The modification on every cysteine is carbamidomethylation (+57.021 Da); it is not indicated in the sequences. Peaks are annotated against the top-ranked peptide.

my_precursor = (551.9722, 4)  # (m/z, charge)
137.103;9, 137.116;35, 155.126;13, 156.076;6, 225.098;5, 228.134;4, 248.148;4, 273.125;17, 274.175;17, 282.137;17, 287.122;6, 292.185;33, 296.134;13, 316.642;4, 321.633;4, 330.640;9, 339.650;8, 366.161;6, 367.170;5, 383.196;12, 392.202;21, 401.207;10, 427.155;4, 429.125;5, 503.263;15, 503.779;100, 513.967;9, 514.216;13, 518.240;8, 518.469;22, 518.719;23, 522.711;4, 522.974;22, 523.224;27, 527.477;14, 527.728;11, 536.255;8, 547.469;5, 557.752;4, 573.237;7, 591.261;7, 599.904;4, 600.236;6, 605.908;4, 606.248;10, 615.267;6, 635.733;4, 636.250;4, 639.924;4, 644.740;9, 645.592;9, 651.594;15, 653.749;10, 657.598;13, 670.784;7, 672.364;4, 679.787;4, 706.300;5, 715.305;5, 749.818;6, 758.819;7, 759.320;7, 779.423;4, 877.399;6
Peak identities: 155.13 -> y1 +K(+8.01), 292.19 -> y2 +H, 536.26 -> y4 +ED, 672.36 -> y5 +K(+8.01), 401.21 -> y6^2 +E, 367.17 -> b3 +K(+8.01)DD, 591.26 -> b5 +SH, 296.13 -> b5^2, 339.65 -> b6^2 +S, 137.12 -> y1-H2O, 274.18 -> y2-H2O, 518.24 -> y4-H2O, 392.20 -> y6-H2O^2, 557.75 -> y9-H3PO4^2, 615.27 -> y10-H3PO4^2, 679.79 -> y11-H3PO4^2, 715.31 -> y12-H3PO4^2, 758.82 -> y13-H3PO4^2, 366.16 -> b7-H2O^2, 653.75 -> b12-H3PO4^2, 527.48 -> parent-H3PO4^4, 547.47 -> parent-H2O^4, 427.16 -> int. DSHS, 527.73 -> parent-H3PO4^4 isotope, 759.32 -> y13-H3PO4^2 isotope
Sequences that fit:
1. K(+8.01)DDSHSAEDS(+79.97)EDEK(+8.01)EDHK(+8.01), very high
Modifications: a heavy SILAC label on K1, phosphorylation on S10, a heavy SILAC label on K14 and a heavy SILAC label on K18
Molecular formula: C64[13C]18H126N19[15N]6O43P
Precursor error: -0.4 ppm
Species: Homo sapiens
Measured neutral mass: 2203.860 Da

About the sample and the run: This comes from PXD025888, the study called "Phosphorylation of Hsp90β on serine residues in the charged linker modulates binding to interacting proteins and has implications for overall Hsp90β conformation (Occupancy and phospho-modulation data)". Sample source (organism): Homo sapiens. Instrument used: Orbitrap Fusion.